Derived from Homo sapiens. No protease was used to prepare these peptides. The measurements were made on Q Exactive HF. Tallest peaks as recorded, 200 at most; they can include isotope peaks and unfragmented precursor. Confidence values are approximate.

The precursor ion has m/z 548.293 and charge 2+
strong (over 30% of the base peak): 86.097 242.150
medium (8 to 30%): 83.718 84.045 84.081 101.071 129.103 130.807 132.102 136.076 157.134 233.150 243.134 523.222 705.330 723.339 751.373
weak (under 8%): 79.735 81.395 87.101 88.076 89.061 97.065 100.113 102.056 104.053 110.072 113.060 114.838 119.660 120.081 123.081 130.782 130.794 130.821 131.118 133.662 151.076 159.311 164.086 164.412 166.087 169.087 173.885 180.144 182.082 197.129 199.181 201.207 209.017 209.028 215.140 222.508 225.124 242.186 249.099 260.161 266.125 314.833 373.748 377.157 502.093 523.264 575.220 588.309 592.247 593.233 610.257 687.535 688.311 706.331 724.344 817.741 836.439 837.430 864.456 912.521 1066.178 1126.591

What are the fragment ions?
132.102 y1; 260.161 y2; 266.125 b2; 523.222 b4; 610.257 b5; 723.339 b6; 836.439 b7; 242.150 y2-H2O; 243.134 y2-NH3; 249.099 b2-NH3; 377.157 b3-NH3; 592.247 b5-H2O; 593.233 b5-NH3; 705.330 b6-H2O; 101.071 a1; 84.045 immonium E-H2O; 86.097 immonium L/I; 102.056 immonium E; 110.072 immonium H; 87.101 immonium L/I isotope; 706.331 b6-H2O isotope; 724.344 b6 isotope

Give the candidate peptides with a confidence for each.
  QHQESIIQL	99%

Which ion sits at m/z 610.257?
The annotation at m/z 610.257 is b5, which stands for the first 5 residues (QHQES), charge 1+.

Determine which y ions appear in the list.
y1 and y2.

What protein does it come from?
Protein phosphatase Slingshot homolog 1 (SSH1, Q8WYL5), residues 808 to 816.